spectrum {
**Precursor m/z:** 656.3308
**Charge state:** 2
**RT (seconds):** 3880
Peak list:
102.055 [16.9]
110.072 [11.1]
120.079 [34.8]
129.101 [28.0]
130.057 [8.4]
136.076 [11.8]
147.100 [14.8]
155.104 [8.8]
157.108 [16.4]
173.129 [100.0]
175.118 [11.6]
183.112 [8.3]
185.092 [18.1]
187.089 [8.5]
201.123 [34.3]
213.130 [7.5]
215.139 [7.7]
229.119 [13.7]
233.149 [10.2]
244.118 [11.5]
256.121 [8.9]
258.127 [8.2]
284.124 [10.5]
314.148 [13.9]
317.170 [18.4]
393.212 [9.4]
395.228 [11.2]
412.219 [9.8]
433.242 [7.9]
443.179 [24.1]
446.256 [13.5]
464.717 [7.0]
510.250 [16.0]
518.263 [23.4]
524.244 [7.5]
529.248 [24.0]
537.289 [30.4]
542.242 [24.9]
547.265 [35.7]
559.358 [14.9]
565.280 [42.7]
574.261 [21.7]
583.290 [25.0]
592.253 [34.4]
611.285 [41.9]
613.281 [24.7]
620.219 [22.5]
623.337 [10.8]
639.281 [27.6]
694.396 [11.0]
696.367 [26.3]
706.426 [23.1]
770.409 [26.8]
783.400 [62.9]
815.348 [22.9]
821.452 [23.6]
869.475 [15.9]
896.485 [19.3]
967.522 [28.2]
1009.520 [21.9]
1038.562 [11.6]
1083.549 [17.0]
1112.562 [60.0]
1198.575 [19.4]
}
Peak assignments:
imm F	120.079
y1-18	157.108
y1	175.118
a2	201.123
b2	229.119
y5	559.358
y6	706.426
y7	821.452
y9	1083.549
y10	1198.575
Best candidate: IDDFN(+0.98)FGTLLR
ID confidence: probable, 85%
Close rivals: something else - unlikely, 15%
Chemical formula: C60H90N14O19
Calculated mass: 1310.6507 Da
Bond coverage: 6 of 10

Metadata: Peptides were produced with trypsin as the protease.